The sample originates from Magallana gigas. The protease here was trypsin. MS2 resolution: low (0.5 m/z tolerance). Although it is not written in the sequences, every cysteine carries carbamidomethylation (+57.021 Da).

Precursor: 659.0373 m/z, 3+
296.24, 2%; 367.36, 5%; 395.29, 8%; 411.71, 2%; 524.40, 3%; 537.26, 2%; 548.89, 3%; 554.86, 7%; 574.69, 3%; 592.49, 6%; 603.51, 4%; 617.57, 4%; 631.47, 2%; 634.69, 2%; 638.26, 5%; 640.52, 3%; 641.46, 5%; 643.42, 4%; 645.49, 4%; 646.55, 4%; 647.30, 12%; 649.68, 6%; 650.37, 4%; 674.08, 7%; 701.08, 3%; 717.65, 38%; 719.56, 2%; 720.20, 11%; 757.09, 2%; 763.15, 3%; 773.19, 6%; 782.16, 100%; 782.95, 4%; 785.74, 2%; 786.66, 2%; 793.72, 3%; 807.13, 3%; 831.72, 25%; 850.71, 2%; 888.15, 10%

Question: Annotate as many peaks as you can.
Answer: 782.16 = y14²⁺ | 717.65 = y13²⁺ | 831.72 = y15²⁺ | 888.15 = y16²⁺ | 395.29 = b4-H2O | 674.08 = y12²⁺ | 638.26 = y5 | 617.57 = y11²⁺ | 296.24 = b3-H2O

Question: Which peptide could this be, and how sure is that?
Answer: EALVESLNAILSPIHNVR
How sure: very high

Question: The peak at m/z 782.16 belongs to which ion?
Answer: The annotation at m/z 782.16 is y14²⁺, which stands for the last 14 residues (ESLNAILSPIHNVR), charge 2+.

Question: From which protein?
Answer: Importin-9 (CGI_10003446, K1PS69), residues 13 to 30; the same sequence is also encoded elsewhere (other genes: 2).